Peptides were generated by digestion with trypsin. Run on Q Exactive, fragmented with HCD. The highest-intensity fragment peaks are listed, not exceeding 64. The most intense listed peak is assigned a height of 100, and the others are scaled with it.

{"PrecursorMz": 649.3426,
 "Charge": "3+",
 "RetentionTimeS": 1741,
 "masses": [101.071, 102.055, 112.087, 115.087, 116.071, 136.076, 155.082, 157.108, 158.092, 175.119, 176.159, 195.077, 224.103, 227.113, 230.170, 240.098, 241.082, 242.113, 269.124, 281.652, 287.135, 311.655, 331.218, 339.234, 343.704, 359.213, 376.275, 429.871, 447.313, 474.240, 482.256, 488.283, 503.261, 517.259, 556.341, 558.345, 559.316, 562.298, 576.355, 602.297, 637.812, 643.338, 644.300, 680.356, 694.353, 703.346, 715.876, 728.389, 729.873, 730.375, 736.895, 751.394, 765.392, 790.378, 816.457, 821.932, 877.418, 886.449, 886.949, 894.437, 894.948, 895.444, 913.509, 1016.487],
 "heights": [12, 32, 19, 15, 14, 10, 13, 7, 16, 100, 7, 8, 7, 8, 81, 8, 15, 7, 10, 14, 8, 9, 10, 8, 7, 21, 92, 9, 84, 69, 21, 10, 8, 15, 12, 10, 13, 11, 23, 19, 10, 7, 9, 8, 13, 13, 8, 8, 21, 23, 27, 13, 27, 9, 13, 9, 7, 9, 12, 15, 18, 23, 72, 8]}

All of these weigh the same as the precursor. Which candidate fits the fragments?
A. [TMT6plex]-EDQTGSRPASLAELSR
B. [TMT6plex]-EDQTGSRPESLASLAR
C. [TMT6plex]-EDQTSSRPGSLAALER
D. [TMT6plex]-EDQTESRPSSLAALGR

It's C: [TMT6plex]-EDQTSSRPGSLAALER. b and y ions matched in the spectrum: 7 for A, 7 for B, 19 for C and 8 for D.

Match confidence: 0.99
Ions assigned: [(175.12, "y1"), (488.28, "y4"), (559.32, "y5"), (816.46, "y8"), (913.51, "y9"), (736.90, "y14^2"), (359.21, "b1"), (474.24, "b2"), (602.30, "b3"), (703.35, "b4"), (790.38, "b5"), (877.42, "b6"), (517.26, "b7^2"), (637.81, "b10^2"), (694.35, "b11^2"), (729.87, "b12^2"), (765.39, "b13^2"), (821.93, "b14^2"), (886.45, "b15^2"), (157.11, "y1-H2O"), (158.09, "y1-NH3"), (287.14, "y2-NH3"), (1016.49, "b7-NH3"), (331.22, "a1"), (643.34, "p-H2O^3"), (155.08, "int PG"), (224.10, "int PGS-H2O"), (242.11, "int PGS"), (101.07, "Imm-Q"), (102.06, "Imm-E"), (112.09, "Imm-R-NH3"), (230.17, "intact tag"), (730.38, "b12^2+i"), (886.95, "b15^2+i")]